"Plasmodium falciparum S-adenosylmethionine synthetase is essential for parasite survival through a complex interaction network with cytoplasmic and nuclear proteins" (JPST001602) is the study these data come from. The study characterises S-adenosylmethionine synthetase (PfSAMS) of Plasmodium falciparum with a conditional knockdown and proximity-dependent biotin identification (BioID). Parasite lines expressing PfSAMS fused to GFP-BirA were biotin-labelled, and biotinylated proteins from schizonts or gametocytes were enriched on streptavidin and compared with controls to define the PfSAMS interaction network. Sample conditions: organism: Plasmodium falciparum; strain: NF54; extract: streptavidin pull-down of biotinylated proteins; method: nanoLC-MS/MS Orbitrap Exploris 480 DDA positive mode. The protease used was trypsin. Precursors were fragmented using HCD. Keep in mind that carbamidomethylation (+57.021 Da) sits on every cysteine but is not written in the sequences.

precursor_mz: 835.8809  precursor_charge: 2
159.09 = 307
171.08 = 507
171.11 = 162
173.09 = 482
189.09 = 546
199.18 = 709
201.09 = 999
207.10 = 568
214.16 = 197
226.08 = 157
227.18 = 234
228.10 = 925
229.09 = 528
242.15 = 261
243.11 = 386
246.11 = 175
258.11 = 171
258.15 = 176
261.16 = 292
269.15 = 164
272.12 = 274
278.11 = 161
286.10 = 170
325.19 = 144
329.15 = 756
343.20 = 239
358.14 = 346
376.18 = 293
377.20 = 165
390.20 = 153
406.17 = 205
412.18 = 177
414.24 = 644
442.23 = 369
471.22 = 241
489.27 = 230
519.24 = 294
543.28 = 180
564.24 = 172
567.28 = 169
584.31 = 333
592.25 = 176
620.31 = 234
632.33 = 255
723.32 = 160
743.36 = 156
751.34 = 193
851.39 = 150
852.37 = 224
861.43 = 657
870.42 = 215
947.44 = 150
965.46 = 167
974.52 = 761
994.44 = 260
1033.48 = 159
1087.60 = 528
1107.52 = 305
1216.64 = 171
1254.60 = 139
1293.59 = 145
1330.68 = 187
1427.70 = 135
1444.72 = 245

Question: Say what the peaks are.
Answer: b2-H2O at 171.08 | b2 at 189.09 | y2 at 261.16 | b3-NH3 at 286.10 | y3 at 376.18 | y4 at 489.27 | b5 at 564.24 | y5 at 620.31 | y6 at 751.34 | y8 at 994.44 | y9 at 1107.52 | y10 at 1254.60

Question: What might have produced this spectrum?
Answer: STNNFINEMMIDNK
Confidence: confident, 99%
Looks chimeric with: IINNEIITQLENEK (2+, m/z 835.95): b2 at 227.18 | y3 at 390.20 | y4 at 519.24 | b5 at 584.31 | y5 at 632.33 | y7 at 861.43 | y8 at 974.52 | y9 at 1087.60 | y10 at 1216.64 | y11 at 1330.68